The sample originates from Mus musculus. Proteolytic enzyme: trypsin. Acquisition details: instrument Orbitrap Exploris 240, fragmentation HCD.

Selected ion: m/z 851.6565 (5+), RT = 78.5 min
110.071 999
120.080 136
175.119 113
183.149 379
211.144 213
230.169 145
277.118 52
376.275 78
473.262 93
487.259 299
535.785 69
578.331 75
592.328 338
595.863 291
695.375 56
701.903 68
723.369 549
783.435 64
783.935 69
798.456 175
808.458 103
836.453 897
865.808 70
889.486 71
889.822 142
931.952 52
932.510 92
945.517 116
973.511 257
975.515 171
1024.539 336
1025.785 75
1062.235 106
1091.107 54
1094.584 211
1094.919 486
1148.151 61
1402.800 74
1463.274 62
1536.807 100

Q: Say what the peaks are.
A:
  110.071 Imm-H
  836.453 b5
  723.369 b4
  1094.919 y24+++ isotope
  183.149 internal PI-CO
  592.328 b3
  1024.539 y22+++
  487.259 b6++
  595.863 y8++
  973.511 b6
  211.144 internal PI
  1094.584 y24+++
  798.456 y16+++
  975.515 y21+++
  230.169 whole tag
  889.822 y19+++ isotope
  120.080 Imm-F
  945.517 a6
  175.119 y1
  1062.235 y23+++
  808.458 a5
  932.510 y20+++
  1402.800 y10
  889.486 y19+++
  865.808 y18+++
  535.785 b7++
  783.935 y11++ isotope
  701.903 y10++
  783.435 y11++
  695.375 a4
  1091.107 y14++
  277.118 internal FE

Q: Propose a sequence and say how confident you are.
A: (+229.16)-FSQMLHPIFEEASDVIK(+229.16)EEYPDK(+229.16)NQVVFAR
Conf.: firm
Competing matches: -

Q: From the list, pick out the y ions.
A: y1, y8, y10, y11, y14, y16, y18, y19, y20, y21, y22, y23 and y24.

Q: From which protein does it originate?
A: Endoplasmic reticulum resident protein 44 (Erp44, Q9D1Q6), residues 60 to 89.

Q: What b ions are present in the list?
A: b3, b4, b5, b6 and b7.

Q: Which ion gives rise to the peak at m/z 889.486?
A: m/z 889.486 represents y19+++, namely the last 19 residues (ASDVIKEEYPDKNQVVFAR), charge 3+.